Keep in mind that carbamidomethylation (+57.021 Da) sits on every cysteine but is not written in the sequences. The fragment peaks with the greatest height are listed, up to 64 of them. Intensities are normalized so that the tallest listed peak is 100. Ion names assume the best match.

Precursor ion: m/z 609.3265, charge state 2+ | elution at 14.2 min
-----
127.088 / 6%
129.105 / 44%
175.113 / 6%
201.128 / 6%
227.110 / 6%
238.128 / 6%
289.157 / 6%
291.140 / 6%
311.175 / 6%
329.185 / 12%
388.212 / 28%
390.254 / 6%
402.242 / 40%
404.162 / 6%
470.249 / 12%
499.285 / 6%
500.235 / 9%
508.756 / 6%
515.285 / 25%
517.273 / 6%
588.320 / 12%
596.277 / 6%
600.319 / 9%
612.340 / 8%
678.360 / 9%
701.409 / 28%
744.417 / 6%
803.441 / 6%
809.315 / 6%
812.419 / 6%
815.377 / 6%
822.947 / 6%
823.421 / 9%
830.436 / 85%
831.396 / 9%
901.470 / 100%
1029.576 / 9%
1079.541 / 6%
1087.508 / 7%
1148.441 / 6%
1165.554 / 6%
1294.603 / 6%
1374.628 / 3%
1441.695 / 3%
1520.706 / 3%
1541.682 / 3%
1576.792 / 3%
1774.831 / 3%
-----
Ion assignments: 289.16 is y2, 402.24 is y3, 517.27 is y4, 588.32 is y5, 830.44 is y7, 901.47 is y8, 1029.58 is y9, 515.29 is y9^2+, 388.21 is b4, 812.42 is y7-H2O, 500.24 is b5-NH3, 612.34 is b6-H2O, 600.32 is prec-H2O^2+
First choice: STKAEIADLNR
Confidence in the match: high
Modifications: none
Calculated mass: 1216.6412 Da
Matched intensity: 56%
Bond coverage: 7 of 10
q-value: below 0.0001
Measured neutral mass: 1216.638 Da
Stretches of unproven order: S1-T2, E5-I6, N10-R11

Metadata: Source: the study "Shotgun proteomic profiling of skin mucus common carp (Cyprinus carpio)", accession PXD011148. The sample material stems from Cyprinus carpio. Sample details: material: skin mucus; treatment: non-exposed control; group: non-exposed control. The peptides result from digestion with trypsin. The instrument in this experiment was TripleTOF 5600.